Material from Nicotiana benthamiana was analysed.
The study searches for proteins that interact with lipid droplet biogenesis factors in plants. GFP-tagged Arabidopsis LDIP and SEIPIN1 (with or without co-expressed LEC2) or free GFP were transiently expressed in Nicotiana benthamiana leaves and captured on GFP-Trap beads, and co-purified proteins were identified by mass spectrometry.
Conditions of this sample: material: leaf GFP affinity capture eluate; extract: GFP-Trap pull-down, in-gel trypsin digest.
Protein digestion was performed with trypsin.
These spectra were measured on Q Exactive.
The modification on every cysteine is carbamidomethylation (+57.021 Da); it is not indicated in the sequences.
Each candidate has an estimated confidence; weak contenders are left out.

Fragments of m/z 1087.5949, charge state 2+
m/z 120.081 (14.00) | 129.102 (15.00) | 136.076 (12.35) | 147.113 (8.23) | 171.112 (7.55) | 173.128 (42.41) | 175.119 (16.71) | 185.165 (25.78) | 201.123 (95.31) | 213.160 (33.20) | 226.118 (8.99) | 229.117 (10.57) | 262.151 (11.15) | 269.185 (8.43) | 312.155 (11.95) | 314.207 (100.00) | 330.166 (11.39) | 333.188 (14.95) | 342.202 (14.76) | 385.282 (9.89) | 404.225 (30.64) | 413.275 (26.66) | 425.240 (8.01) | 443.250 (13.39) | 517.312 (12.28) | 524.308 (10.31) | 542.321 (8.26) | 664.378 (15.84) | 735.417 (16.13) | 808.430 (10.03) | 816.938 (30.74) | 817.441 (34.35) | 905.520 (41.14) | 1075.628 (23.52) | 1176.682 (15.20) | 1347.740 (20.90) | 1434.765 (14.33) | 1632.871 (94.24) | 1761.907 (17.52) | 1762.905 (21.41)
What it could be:
1) TVLVEPTSGNTGIGLAFIAASR [secure, 99%]
PTMs: none | Precursor mass error: +0.4 ppm | Bond coverage: 16 of 21 | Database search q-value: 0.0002
Assignments: y1 +R = 175.119; y2 +S = 262.151; y3 +A = 333.188; y4 +A = 404.225; y5 +I = 517.312; y6 +F = 664.378; y7 +A = 735.417; y9 +GL = 905.520; y11 +GI = 1075.628; y12 +T = 1176.682; y14 +GN = 1347.740; y15 +S = 1434.765; y17 +PT = 1632.871; y17++ = 816.938; y18 +E = 1761.907; b2 +TV = 201.123; b3 +L = 314.207; b4 +V = 413.275; b5 +E = 542.321; y17-NH3++ = 808.430; b5-H2O = 524.308; a2 = 173.128; a4 = 385.282; int(GI) = 171.112; int(VL-CO) = 185.165; int(VL) = 213.160; int(VE) = 229.117; int(LVE) = 342.202; Imm-F = 120.081; y17++ M+1 = 817.441; y18 M+1 = 1762.905